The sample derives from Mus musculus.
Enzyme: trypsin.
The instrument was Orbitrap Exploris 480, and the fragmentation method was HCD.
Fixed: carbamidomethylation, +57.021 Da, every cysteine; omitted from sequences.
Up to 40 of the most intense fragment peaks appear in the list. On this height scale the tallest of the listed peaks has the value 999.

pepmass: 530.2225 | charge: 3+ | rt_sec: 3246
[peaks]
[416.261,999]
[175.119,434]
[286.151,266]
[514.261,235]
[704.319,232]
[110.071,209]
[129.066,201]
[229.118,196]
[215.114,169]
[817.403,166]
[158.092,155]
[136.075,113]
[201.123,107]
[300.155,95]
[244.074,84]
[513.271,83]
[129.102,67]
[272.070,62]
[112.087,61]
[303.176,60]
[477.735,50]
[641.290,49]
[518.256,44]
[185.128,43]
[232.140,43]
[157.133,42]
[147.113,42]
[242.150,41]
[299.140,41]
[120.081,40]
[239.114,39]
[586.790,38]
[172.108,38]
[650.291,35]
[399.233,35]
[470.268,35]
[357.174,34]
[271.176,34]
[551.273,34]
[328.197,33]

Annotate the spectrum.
{"175.119": "y1+", "518.256": "y4+", "704.319": "y6+", "817.403": "y7+", "477.735": "y8++", "650.291": "y11++", "158.092": "y1-NH3+", "641.290": "y11-H2O++", "272.070": "b2-H2O+", "300.155": "int LGE", "110.071": "imm(H)", "112.087": "imm(R-NH3)"}

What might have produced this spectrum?
ECEDTHLGEEVDR
Probability: 0.99

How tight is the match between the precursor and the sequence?
Expected m/z 530.2230; deviation -0.9 ppm.

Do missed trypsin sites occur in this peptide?
No missed sites.